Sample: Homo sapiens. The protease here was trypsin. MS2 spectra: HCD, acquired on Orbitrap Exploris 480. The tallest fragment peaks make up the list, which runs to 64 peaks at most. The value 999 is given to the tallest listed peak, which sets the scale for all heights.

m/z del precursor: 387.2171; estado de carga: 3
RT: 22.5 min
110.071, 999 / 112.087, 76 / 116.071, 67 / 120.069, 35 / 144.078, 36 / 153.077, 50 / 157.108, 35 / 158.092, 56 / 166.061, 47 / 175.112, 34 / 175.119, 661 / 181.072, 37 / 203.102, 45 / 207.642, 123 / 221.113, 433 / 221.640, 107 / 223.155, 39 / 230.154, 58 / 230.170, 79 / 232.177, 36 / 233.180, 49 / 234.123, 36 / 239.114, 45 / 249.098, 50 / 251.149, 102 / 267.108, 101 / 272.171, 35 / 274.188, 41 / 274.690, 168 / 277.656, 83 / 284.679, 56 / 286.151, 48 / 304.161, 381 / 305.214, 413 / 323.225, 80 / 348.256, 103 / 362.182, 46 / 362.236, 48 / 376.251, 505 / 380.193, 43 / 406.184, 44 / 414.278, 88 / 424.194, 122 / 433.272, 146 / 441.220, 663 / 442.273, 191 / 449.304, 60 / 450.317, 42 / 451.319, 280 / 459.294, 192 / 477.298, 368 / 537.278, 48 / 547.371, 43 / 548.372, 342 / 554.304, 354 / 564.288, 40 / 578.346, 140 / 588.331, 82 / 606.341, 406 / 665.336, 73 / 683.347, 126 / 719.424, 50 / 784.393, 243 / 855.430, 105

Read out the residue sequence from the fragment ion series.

The 3+ precursor at m/z 387.2171 corresponds to a neutral mass of 1158.629 Da.

The y ions, taken from the C-terminus, build up from water plus a proton (19.018):
y1 175.119: +156.101 = R
y2 304.161: +129.042 = E
y3 441.220: +137.059 = H
y4 554.304: +113.084 = L/I
y5 683.347: +129.043 = E
y6 784.393: +101.046 = T
Subtract the last y ion from the whole peptide (MH+): 375.24 = A with the terminal +304.21

Stepping through the b ions from the N-terminus, beginning from a proton (1.007):
b1 376.251: +375.244 = A with the terminal +304.21
b2 477.298: +101.047 = T
b3 606.341: +129.043 = E
b4 719.424: +113.083 = L/I
Gap between the last b ion and the whole peptide (MH+, less water): 422.20 = a gap of unknown composition

Answer: the peptide is (+304.21)-ATELHER, with calculated mass 1158.632 Da. The masses do not tell L from I, so that choice is not read from the ladders.

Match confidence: near certain, 99%
Annotated peaks: 175.119 (y(1)+), 304.161 (y(2)+), 441.220 (y(3)+), 221.113 (y(3)++), 554.304 (y(4)+), 277.656 (y(4)++), 683.347 (y(5)+), 784.393 (y(6)+), 376.251 (b(1)+), 477.298 (b(2)+), 606.341 (b(3)+), 719.424 (b(4)+), 157.108 (y(1)-H2O+), 158.092 (y(1)-NH3+), 286.151 (y(2)-H2O+), 424.194 (y(3)-NH3+), 537.278 (y(4)-NH3+), 665.336 (y(5)-H2O+), 588.331 (b(3)-H2O+), 348.256 (a(1)+), 449.304 (a(2)+), 578.346 (a(3)+), 223.155 (LH-CO internal), 239.114 (HE-CO internal), 249.098 (HE-H2O internal), 251.149 (LH internal), 267.108 (HE internal), 362.182 (ELH-H2O internal), 380.193 (ELH internal), 110.071 (immonium H), 112.087 (immonium R-NH3), 305.214 (intact tag)